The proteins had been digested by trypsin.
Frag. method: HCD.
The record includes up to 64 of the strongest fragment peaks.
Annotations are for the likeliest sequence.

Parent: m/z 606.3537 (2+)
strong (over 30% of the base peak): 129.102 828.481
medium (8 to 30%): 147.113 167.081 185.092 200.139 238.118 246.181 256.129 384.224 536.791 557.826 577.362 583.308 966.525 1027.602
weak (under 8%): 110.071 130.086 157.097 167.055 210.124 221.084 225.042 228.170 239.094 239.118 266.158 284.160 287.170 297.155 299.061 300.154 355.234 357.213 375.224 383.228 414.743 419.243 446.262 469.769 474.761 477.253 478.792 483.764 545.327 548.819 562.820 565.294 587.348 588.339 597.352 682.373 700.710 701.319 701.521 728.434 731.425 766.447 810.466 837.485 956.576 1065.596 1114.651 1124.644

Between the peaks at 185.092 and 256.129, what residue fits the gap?
Here the gap is 71.037, a match for alanine (A) with its residue mass of 71.037.

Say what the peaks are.
147.113,y1 +K
246.181,y2 +V
375.224,y3 +E
446.262,y4 +A
545.327,y5 +V
731.425,y7 +SV
828.481,y8 +P
414.743,y8^2+
956.576,y9 +K
478.792,y9^2+
1027.602,y10 +A
1114.651,y11 +S
557.826,y11^2+
185.092,b2 +PS
256.129,b3 +A
384.224,b4 +K
766.447,b8
837.485,b9 +A
419.243,b9^2+
966.525,b10 +E
483.764,b10^2+
1065.596,b11 +V
129.102,y1-18
130.086,y1-17
228.170,y2-18
357.213,y3-18
810.466,y8-18
548.819,y11-18^2+
167.081,b2-18
238.118,b3-18
474.761,b10-18^2+
157.097,a2
597.352,precursor-18^2+
200.139,internal AK
284.160,internal PSV
287.170,internal SAK
300.154,internal VAE
383.228,internal PSVV
583.308,internal PSVVAE

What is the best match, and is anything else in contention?
  PSAKPSVVAEVK (confident)

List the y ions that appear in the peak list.
y1, y2, y3, y4, y5, y7, y8, y9, y10 and y11.